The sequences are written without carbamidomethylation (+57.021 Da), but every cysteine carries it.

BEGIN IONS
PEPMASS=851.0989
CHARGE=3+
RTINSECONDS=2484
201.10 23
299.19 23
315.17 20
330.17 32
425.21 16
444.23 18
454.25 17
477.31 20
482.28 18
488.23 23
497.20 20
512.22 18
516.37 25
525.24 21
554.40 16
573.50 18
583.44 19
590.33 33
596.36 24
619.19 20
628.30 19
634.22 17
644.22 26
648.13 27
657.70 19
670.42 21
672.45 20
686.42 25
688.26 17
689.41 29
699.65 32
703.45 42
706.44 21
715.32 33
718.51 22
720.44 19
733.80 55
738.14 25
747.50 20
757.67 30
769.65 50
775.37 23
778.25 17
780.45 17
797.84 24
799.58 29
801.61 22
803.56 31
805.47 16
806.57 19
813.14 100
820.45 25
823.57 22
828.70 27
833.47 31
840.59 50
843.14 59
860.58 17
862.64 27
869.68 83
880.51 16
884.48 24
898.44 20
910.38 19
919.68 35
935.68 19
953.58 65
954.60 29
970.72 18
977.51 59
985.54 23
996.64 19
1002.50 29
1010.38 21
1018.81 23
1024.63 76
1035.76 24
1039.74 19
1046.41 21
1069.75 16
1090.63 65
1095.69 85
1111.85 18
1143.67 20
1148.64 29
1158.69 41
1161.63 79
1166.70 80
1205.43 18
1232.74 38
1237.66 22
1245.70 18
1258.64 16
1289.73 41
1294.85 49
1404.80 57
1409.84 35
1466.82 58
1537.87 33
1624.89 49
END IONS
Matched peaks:
b2 201.10
b3 330.17
y4 477.31
a4 488.23
b4 516.37
y5 590.33
b5 644.22
y13^2+ 648.13
y6-NH3 686.42
y6 703.45
b6 715.32
y15^2+ 733.80
y16^2+ 769.65
y17^2+ 813.14
y7 840.59
y18^2+ 869.68
y8 953.58
y21^2+ 1018.81
y9 1024.63
y10 1095.69
y22^2+ 1111.85
y11 1166.70
y12 1237.66
y13 1294.85
y14 1409.84
y15 1466.82
y16 1537.87
y17 1624.89
Top candidate: AEEWQAVISAGDGAAAALHILSNEK
ID confidence: 99%
PTMs: none; Formula: C111H175N31O38; Theoretical neutral mass: 2550.2714 Da; Share of listed intensity explained: 41%; Residues whose order the peaks leave open: A1-E2, S22-K25

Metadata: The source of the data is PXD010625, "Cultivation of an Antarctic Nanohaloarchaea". Recorded for this sample: run type: fraction series; organism: Candidatus Nanohaloarchaeum antarcticus with Halorubrum lacusprofundi (enrichment co-culture); material: cells (whole cell protein extract); extract: SDS-PAGE gel slice, in-gel trypsin digest; fraction: gel slice below 52 kDa. Digested with trypsin. Recorded on Orbitrap Fusion Lumos. Fragment m/z values are accurate only to about 0.5.